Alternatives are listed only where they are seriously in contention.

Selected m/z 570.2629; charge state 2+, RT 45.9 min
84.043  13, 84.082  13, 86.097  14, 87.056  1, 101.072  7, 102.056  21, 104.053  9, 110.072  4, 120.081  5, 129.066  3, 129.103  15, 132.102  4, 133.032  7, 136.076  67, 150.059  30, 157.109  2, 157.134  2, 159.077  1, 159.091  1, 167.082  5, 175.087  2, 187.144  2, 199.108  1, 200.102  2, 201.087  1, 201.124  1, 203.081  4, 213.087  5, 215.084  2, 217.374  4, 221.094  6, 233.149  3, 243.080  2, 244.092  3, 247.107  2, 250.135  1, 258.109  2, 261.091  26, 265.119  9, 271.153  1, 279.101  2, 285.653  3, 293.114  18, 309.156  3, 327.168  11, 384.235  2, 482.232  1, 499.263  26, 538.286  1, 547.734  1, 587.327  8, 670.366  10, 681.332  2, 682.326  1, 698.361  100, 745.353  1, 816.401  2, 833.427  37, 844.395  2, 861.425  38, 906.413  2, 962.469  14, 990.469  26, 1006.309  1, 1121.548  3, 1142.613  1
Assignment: RNLDAQYEM, 99%
Modifications: none; Matched intensity: 78%; Backbone bonds with an ion: 7 of 8; Measured neutral mass: 1138.511 Da; Residues whose order the peaks leave open: R1-N2
Peak labels:
E-H2O immonium 84.043
L/I immonium 86.097
N immonium 87.056
Q immonium 101.072
E immonium 102.056
M immonium 104.053
Y immonium 136.076
y1 150.059
internal AQ 200.102
b4(2+) 250.135
y2-H2O 261.091
internal YE-CO 265.119
b2 271.153
y2 279.101
b5(2+) 285.653
internal YE 293.114
b3 384.235
b4-NH3 482.232
b4 499.263
a6 670.366
b6-NH3 681.332
b6 698.361
a7 833.427
b7-NH3 844.395
b7 861.425
a8 962.469
b8 990.469

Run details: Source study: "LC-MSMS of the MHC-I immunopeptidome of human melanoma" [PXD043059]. Biological source: Homo sapiens. Sample details: extract: MHC class I immunoprecipitated peptides. Measurement was carried out with no protease digestion. For these measurements the instrument was orbitrap.